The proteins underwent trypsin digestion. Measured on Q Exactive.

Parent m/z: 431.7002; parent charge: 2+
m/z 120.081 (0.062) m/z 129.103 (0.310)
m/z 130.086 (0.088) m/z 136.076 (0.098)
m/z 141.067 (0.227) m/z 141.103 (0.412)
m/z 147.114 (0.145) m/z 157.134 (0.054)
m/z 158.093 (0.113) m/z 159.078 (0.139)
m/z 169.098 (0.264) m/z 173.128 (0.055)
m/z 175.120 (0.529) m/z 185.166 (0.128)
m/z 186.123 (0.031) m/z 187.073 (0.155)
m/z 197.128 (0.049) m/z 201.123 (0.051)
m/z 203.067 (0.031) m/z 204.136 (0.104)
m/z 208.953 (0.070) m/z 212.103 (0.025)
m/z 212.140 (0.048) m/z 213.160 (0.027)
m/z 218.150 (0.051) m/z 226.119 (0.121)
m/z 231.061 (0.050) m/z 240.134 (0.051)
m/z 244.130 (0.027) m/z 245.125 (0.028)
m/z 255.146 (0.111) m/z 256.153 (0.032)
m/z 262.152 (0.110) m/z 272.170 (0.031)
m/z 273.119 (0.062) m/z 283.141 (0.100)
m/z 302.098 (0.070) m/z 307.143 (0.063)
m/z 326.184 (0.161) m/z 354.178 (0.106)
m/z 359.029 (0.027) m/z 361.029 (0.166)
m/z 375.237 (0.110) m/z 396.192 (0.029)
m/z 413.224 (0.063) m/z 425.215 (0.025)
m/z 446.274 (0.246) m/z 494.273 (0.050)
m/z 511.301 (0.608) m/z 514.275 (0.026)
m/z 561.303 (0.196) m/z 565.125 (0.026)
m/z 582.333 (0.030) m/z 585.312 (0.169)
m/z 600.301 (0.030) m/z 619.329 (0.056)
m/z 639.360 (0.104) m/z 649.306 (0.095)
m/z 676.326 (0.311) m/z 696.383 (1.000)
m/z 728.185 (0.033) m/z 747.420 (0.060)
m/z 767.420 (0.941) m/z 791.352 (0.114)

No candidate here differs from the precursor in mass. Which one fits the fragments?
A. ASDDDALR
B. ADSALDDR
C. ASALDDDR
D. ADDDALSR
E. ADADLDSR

Best fit: D

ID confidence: 99%
Peaks accounted for: {"y_1": 175.120, "y_2": 262.152, "y_3": 375.237, "y_4": 446.274, "y_5": 561.303, "y_6": 676.326, "y_7": 791.352, "b_2": 187.073, "b_3": 302.098, "y_1-NH3": 158.093, "y_2-NH3": 245.125, "a_2": 159.078}